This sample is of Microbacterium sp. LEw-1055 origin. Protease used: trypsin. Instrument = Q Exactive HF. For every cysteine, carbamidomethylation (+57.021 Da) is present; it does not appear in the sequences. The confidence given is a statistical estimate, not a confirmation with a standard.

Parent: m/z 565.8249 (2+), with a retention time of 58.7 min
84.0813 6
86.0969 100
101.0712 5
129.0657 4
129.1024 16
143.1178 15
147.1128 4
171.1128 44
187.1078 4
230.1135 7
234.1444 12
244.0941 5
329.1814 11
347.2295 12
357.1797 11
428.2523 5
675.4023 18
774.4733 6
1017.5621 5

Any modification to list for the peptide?
No.

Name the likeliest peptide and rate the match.
LGADVTQVLSK (firm, 99%)

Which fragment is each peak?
{"imm(K-NH3)": 84.0813, "imm(L/I)": 86.0969, "imm(Q)": 101.0712, "internal-GA": 129.0657, "y1-H2O": 129.1024, "a2": 143.1178, "y1": 147.1128, "b2": 171.1128, "internal-TQ": 230.1135, "y2": 234.1444, "internal-GAD": 244.0941, "a4": 329.1814, "y3": 347.2295, "b4": 357.1797, "internal-VTQV": 428.2523, "y6": 675.4023, "y7": 774.4733, "y10": 1017.5621}